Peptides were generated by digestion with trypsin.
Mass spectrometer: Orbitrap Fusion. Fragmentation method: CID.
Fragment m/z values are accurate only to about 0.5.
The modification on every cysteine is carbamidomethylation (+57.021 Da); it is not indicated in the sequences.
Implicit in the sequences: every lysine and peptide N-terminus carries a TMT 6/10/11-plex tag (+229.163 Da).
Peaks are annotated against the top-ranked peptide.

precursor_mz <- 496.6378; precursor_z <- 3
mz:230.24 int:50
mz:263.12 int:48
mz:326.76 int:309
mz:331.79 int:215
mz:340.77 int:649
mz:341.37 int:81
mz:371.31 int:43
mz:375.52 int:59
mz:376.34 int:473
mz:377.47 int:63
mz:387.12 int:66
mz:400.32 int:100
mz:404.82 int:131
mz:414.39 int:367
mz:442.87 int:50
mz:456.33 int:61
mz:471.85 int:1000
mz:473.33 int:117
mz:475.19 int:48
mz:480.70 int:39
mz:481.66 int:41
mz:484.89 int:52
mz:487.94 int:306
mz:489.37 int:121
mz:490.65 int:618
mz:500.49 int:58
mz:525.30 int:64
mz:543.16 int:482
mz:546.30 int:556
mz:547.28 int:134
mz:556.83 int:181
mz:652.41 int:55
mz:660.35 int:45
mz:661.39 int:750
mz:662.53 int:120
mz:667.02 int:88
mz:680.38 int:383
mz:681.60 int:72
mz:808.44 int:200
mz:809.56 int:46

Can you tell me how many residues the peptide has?
Number of residues: 9.

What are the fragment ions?
m/z 376.34: y1
m/z 489.37: y2
m/z 546.30: y3
m/z 661.39: y4
m/z 808.44: y5
m/z 404.82: y5^2+
m/z 473.33: y6^2+
m/z 456.33: b2
m/z 680.38: b4
m/z 340.77: b4^2+
m/z 414.39: b5^2+
m/z 471.85: b6^2+
m/z 500.49: b7^2+
m/z 556.83: b8^2+
m/z 525.30: b3-H2O
m/z 490.65: parent-H2O^3+
m/z 377.47: y1 isotope
m/z 547.28: y3 isotope
m/z 662.53: y4 isotope

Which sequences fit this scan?
IISHFDGLK
Est. probability: 0.99

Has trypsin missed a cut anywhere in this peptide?
None were missed.

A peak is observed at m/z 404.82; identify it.
The peak at m/z 404.82 is y5^2+: the last 5 residues (FDGLK), charge 2+.